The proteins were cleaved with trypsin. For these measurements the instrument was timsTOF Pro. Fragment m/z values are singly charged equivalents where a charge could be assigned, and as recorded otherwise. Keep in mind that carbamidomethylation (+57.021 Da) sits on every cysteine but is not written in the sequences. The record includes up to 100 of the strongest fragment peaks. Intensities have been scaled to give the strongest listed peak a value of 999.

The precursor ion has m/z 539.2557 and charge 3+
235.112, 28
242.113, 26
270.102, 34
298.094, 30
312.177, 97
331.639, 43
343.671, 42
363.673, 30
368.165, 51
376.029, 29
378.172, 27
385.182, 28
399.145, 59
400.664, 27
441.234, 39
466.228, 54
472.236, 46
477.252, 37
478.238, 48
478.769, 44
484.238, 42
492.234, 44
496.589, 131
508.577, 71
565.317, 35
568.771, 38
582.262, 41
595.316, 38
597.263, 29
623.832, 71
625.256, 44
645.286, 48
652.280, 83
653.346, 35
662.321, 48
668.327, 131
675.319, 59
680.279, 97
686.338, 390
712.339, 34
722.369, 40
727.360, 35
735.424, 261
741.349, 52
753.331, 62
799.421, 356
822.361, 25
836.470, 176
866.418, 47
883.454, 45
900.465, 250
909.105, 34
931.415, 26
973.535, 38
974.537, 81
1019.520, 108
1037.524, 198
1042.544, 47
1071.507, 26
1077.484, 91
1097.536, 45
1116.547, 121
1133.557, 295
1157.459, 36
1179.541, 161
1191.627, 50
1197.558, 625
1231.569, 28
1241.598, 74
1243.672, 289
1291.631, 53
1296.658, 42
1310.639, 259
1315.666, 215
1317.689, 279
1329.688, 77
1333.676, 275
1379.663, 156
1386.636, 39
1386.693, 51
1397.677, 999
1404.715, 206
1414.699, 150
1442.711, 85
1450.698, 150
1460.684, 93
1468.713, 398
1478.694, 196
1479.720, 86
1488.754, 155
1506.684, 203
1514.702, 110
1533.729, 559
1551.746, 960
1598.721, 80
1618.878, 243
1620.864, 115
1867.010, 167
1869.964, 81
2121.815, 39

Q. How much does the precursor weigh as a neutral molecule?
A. Result 1614.745 Da; calc: (m/z − 1.00728) × 3.

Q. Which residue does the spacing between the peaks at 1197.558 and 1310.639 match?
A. Here the gap is 113.081, a match for leucine or isoleucine (L/I) with its residue mass of 113.084.

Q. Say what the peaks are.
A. 242.11 -> b3-CH4SO+, 312.18 -> y2+, 343.67 -> y5++, 399.15 -> internal CHT, 652.28 -> b6-CH4SO+, 686.34 -> y5+, 735.42 -> y6-CH4SO+, 753.33 -> b7-CH4SO+, 799.42 -> y6+, 836.47 -> y7-CH4SO+, 866.42 -> b8-CH4SO+, 883.45 -> y7-NH3+, 900.47 -> y7+, 973.54 -> y8-CH4SO+, 1019.52 -> y8-H2O+, 1037.52 -> y8+, 1133.56 -> y9-CH4SO+, 1179.54 -> y9-H2O+, 1197.56 -> y9+, 1310.64 -> y10+, 1333.68 -> y11-CH4SO+, 1379.66 -> y11-H2O+, 1397.68 -> y11+, 1404.72 -> y12-CH4SO+, 1450.70 -> y12-H2O+, 1468.71 -> y12+

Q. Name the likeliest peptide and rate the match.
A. M(+15.99)ASICHTLM(+15.99)VQHR (prob. 0.99)